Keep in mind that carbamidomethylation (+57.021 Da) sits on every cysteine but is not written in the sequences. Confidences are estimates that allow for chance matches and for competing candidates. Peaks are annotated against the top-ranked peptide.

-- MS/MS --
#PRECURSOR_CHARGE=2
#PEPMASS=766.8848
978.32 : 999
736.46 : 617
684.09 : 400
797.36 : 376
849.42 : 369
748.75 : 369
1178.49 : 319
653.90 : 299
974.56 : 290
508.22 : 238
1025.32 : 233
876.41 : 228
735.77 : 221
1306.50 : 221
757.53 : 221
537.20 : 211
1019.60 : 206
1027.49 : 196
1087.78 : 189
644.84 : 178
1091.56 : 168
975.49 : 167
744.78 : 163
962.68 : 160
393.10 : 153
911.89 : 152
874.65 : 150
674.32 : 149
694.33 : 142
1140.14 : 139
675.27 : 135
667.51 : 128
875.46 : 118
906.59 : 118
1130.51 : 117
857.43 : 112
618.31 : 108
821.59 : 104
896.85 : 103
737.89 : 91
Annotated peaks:
  393.10 y3
  508.22 y4
  736.46 y6
  849.42 y7
  978.32 y8
  1091.56 y9
  1178.49 y10
  1306.50 y11
  653.90 y11^2
  684.09 b6
  797.36 b7
  1025.32 b9
  537.20 b5-18
Rank 1: [Delta:H(2)C(2)]-TVQSLEIDLDSMR 85%
Mods: an acetaldehyde adduct on the N-terminus
Theoretical neutral mass: 1531.7552 Da
Precursor mass error: -0.1 ppm
Cleavages seen: 8 of 12
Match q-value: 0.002
Species: Homo sapiens
Measured neutral mass: 1531.755 Da
Residues the ladder does not order: T1-V2, D8-L9, S11-R13

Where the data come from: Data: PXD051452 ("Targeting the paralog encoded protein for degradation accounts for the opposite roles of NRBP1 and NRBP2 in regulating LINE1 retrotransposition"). Taxon: Homo sapiens. Recorded for this sample: strain: MCF-7; material: cells; extract: immunoprecipitate, in-gel trypsin digest. Enzyme: trypsin. Fragment m/z values are accurate only to about 0.5.